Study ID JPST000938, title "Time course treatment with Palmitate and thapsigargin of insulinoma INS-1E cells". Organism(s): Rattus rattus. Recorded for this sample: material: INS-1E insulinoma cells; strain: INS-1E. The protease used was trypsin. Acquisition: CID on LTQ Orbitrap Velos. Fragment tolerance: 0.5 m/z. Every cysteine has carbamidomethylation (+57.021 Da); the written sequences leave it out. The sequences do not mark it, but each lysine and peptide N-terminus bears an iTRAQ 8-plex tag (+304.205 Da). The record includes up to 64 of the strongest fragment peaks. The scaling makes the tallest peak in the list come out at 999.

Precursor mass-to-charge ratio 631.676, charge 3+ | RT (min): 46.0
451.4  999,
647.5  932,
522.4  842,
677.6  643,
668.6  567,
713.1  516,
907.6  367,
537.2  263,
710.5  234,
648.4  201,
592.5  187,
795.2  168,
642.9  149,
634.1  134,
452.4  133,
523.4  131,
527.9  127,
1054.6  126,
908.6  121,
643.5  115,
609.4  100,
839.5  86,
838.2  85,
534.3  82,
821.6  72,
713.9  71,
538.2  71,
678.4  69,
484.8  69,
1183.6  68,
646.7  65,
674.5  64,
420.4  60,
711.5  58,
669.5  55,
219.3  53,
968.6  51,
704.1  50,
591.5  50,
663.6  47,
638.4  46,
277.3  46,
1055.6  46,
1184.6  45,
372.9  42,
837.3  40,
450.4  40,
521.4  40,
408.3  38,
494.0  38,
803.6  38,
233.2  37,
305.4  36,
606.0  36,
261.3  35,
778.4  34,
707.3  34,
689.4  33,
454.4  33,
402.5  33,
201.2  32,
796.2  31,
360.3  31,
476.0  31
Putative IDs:
1) N(+0.98)NIPYFETSAK | uncertain
2) NN(+0.98)IPYFETSAK | uncertain
Precursor neutral mass: 1892.006 Da
Peak assignments (first sequence): [(451.4, "y1 +K"), (522.4, "y2 +A"), (609.4, "y3 +S"), (305.4, "y3(2+)"), (710.5, "y4 +T"), (839.5, "y5 +E"), (494.0, "y6(2+) +F"), (534.3, "b2 +N(+0.98)N"), (647.5, "b3 +I"), (907.6, "b5 +PY"), (454.4, "b5(2+)"), (1054.6, "b6 +F"), (527.9, "b6(2+)"), (1183.6, "b7 +E"), (592.5, "b7(2+)"), (642.9, "b8(2+) +T"), (591.5, "y3-H2O"), (821.6, "y5-H2O"), (968.6, "y6-H2O"), (634.1, "b8-H2O(2+)"), (677.6, "b9-H2O(2+)"), (713.1, "b10-H2O(2+)"), (452.4, "y1 13C"), (523.4, "y2 13C"), (648.4, "b3 13C"), (711.5, "y4 13C"), (908.6, "b5 13C"), (1055.6, "b6 13C"), (1184.6, "b7 13C")]